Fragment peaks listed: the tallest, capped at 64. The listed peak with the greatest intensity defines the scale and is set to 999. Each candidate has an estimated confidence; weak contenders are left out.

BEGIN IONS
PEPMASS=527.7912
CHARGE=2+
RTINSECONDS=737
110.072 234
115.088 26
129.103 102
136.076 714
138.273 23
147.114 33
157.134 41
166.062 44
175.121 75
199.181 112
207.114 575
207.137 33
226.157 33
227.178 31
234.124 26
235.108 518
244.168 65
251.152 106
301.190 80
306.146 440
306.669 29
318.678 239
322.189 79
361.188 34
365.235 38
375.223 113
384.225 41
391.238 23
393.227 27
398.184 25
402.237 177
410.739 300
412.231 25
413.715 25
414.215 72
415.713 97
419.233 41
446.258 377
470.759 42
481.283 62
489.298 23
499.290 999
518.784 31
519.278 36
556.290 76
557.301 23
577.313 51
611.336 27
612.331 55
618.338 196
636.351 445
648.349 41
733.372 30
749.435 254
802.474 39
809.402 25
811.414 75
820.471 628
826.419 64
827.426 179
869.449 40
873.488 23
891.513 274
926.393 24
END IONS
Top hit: YAALHPTGPK
Est. probability: 0.99
Runners-up: none close
Modifications: none
Calculated mass: 1053.5607 Da
Error: +6.7 ppm
Intensity explained: 84%
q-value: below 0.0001
Source protein: [FeFe] hydrogenase H-cluster radical SAM maturase HydG (C3Y92_05405, A0A4P6HZ97)
Residues the ladder does not order: none
Peaks accounted for: 110.07 = imm H | 129.10 = y1-H2O | 136.08 = imm Y | 147.11 = y1 | 207.11 = a2 | 226.16 = y2-H2O | 235.11 = b2 | 244.17 = y2 | 251.15 = int(LH) | 301.19 = y3 | 306.15 = b3 | 318.68 = y6^2+ | 322.19 = int(ALH) | 375.22 = y7^2+ | 384.23 = y4-H2O | 391.24 = a4 | 393.23 = int(AALH) | 402.24 = y4 | 410.74 = y8^2+ | 419.23 = b4 | 446.26 = y9^2+ | 481.28 = y5-H2O | 499.29 = y5 | 518.78 = p-H2O^2+ | 519.28 = p-NH3^2+ | 556.29 = b5 | 618.34 = y6-H2O | 636.35 = y6 | 749.44 = y7 | 811.41 = b8 | 820.47 = y8 | 891.51 = y9

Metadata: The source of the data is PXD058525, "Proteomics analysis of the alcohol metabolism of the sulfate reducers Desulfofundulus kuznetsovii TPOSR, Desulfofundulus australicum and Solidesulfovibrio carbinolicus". The peptides come from proteins digested with trypsin. Instrument: Orbitrap Exploris 480; fragmentation: HCD.